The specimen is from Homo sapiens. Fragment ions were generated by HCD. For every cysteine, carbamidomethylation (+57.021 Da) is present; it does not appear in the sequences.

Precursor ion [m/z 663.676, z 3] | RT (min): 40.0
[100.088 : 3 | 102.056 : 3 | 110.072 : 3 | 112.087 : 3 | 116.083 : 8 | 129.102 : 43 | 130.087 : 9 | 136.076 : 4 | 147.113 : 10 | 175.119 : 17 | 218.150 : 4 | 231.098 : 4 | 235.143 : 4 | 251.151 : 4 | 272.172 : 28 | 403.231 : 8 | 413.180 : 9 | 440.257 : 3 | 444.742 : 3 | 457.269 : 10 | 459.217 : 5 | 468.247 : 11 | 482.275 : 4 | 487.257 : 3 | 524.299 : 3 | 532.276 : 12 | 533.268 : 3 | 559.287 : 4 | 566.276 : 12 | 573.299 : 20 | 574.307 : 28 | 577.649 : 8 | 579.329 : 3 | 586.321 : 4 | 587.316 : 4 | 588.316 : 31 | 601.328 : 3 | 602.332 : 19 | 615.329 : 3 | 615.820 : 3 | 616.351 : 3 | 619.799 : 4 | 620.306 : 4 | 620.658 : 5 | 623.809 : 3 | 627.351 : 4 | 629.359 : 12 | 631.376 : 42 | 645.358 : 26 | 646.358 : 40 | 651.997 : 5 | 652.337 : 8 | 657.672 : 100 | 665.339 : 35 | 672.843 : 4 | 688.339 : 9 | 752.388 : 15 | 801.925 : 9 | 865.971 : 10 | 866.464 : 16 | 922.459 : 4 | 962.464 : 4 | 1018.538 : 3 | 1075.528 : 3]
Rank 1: EEKVKETQEDKLEGGAAK, 0.99
Molecular formula: C83H141N23O33 | Protein match: Band 4.1-like protein 2 (EPB41L2, O43491) | Protein's organism: Homo sapiens | Neutral mass: 1988.006 Da | Stretches of unproven order: Q8-E9, D10-K11, G14-A16
Matched peaks: 102.056 [a1] | 129.102 [y1-H2O] | 130.087 [y1-NH3] | 147.113 [y1] | 218.150 [y2] | 231.098 [a2] | 403.231 [y5] | 444.742 [y9++] | 468.247 [b4-H2O] | 532.276 [y6] | 573.299 [y11++] | 577.649 [y16+++] | 623.809 [y12++] | 627.351 [y7-H2O] | 645.358 [y7] | 657.672 [prec-H2O+++] | 672.843 [b11++] | 688.339 [y13++] | 752.388 [y14++] | 801.925 [y15++] | 865.971 [y16++]